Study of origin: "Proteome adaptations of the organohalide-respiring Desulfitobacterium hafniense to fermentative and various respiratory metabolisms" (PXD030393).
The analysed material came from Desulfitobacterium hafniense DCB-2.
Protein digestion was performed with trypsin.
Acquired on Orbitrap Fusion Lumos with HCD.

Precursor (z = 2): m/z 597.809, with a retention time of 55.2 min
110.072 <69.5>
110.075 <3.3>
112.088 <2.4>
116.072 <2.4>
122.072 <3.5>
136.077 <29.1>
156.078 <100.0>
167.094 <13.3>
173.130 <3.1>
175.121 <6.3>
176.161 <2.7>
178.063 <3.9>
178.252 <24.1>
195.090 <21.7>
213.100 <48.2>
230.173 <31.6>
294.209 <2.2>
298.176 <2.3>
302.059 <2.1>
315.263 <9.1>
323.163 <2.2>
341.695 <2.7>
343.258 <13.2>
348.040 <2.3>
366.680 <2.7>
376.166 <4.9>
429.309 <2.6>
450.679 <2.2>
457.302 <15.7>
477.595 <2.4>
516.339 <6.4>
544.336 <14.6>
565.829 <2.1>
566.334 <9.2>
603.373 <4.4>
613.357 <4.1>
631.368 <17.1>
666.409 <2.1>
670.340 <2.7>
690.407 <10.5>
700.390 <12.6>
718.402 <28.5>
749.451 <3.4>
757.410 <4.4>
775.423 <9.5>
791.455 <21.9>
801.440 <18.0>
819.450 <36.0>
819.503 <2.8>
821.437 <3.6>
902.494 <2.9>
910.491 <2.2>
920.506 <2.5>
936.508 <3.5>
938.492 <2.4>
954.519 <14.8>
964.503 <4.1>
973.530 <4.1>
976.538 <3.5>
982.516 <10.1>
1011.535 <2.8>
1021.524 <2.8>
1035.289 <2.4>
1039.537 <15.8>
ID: (+229.16)-LNSSSTYGH
Probability correct: 0.99
Molecular formula: C48[13C]4H80N13[15N]O18; Explained intensity: 79%; Bond coverage: 8 of 8; From protein: Peptidase M23 (Dhaf_3808, B8FRR4); Observed mass: 1193.603 Da; Peptide ends: one end was not made by the enzyme
Peak identities:
110.072 <69.5> "Imm-H"
110.075 <3.3> "?"
112.088 <2.4> "?"
116.072 <2.4> "?"
122.072 <3.5> "?"
136.077 <29.1> "Imm-Y"
156.078 <100.0> "y1"
167.094 <13.3> "?"
173.130 <3.1> "?"
175.121 <6.3> "?"
176.161 <2.7> "?"
178.063 <3.9> "?"
178.252 <24.1> "?"
195.090 <21.7> "y2-H2O"
213.100 <48.2> "y2"
230.173 <31.6> "whole tag"
294.209 <2.2> "?"
298.176 <2.3> "?"
302.059 <2.1> "?"
315.263 <9.1> "a1"
323.163 <2.2> "?"
341.695 <2.7> "?"
343.258 <13.2> "b1"
348.040 <2.3> "?"
366.680 <2.7> "?"
376.166 <4.9> "y3"
429.309 <2.6> "a2"
450.679 <2.2> "?"
457.302 <15.7> "b2"
477.595 <2.4> "?"
516.339 <6.4> "a3"
544.336 <14.6> "b3"
565.829 <2.1> "?"
566.334 <9.2> "?"
603.373 <4.4> "a4"
613.357 <4.1> "b4-H2O"
631.368 <17.1> "b4"
666.409 <2.1> "?"
670.340 <2.7> "?"
690.407 <10.5> "a5"
700.390 <12.6> "b5-H2O"
718.402 <28.5> "b5"
749.451 <3.4> "?"
757.410 <4.4> "?"
775.423 <9.5> "?"
791.455 <21.9> "a6"
801.440 <18.0> "b6-H2O"
819.450 <36.0> "b6"
819.503 <2.8> "?"
821.437 <3.6> "?"
902.494 <2.9> "?"
910.491 <2.2> "?"
920.506 <2.5> "?"
936.508 <3.5> "?"
938.492 <2.4> "?"
954.519 <14.8> "a7"
964.503 <4.1> "b7-H2O"
973.530 <4.1> "?"
976.538 <3.5> "?"
982.516 <10.1> "b7"
1011.535 <2.8> "a8"
1021.524 <2.8> "b8-H2O"
1035.289 <2.4> "?"
1039.537 <15.8> "b8"